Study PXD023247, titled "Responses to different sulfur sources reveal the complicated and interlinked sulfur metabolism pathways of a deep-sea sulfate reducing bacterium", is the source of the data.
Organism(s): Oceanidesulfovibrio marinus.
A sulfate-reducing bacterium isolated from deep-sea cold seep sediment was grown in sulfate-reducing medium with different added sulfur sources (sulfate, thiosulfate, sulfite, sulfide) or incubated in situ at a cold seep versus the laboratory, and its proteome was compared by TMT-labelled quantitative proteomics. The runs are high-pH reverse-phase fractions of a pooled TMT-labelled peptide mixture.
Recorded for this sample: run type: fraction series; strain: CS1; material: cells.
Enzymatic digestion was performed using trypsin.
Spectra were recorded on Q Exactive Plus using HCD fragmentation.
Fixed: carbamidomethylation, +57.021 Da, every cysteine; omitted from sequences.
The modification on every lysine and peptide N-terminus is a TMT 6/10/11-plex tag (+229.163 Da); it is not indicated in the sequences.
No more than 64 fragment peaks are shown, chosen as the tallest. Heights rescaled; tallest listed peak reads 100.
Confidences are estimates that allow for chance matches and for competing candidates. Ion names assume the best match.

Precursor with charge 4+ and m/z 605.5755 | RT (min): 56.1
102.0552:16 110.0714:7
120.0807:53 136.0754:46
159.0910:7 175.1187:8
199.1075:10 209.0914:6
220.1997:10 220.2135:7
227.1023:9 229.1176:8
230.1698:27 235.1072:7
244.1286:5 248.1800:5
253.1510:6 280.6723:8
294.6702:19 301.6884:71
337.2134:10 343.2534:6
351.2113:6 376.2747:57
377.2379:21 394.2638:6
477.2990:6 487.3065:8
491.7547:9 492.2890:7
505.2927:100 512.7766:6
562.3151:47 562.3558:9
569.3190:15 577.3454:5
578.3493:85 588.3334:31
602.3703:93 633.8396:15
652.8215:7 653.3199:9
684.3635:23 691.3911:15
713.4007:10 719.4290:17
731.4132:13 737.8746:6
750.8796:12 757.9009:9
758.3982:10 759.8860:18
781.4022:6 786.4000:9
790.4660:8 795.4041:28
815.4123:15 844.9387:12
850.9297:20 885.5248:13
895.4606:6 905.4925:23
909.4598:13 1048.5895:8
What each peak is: nothing assigned
Sequence: no peptide assigned